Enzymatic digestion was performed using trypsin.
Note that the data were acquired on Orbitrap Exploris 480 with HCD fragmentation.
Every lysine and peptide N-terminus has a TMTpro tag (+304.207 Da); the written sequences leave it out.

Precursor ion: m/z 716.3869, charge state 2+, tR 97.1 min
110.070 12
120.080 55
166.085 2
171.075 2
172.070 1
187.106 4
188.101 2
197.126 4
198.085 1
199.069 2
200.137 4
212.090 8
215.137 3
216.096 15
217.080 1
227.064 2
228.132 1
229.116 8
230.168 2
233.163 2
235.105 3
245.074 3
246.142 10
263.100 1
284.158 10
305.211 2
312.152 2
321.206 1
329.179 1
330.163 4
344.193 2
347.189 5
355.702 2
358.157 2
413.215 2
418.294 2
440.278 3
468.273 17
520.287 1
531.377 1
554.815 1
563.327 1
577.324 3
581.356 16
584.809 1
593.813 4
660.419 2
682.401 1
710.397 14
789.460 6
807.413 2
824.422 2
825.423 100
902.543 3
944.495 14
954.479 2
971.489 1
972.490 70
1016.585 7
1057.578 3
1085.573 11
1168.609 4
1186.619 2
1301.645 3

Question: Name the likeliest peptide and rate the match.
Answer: YLEDFITNI
Probability correct: 99%

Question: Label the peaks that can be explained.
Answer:
- 246.14: y(2)
- 347.19: y(3)
- 468.27: b(1)
- 581.36: b(2)
- 710.40: b(3)
- 825.42: b(4)
- 972.49: b(5)
- 1085.57: b(6)
- 1186.62: b(7)
- 228.13: y(2)-18
- 229.12: y(2)-17
- 329.18: y(3)-18
- 330.16: y(3)-17
- 807.41: b(4)-18
- 954.48: b(5)-18
- 1168.61: b(7)-18
- 440.28: a(1)
- 682.40: a(3)
- 944.50: a(5)
- 1057.58: a(6)
- 188.10: int(TN-28)
- 197.13: int(IT-18)
- 198.09: int(TN-18)
- 215.14: int(IT)
- 216.10: int(TN)
- 217.08: int(ED-28)
- 227.06: int(ED-18)
- 235.11: int(DF-28)
- 245.07: int(ED)
- 263.10: int(DF)
- 358.16: int(LED)
- 120.08: imm(F)
- 305.21: intact tag

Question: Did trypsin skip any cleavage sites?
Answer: It has none.

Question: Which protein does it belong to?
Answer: Exocyst complex component 6 (EXOC6, Q8TAG9), residues 563 to 571.

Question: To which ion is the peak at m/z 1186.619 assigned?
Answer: It is b(7) at m/z 1186.619: the first 7 residues (YLEDFIT), charge 1+.

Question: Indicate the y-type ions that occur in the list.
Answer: y2 and y3.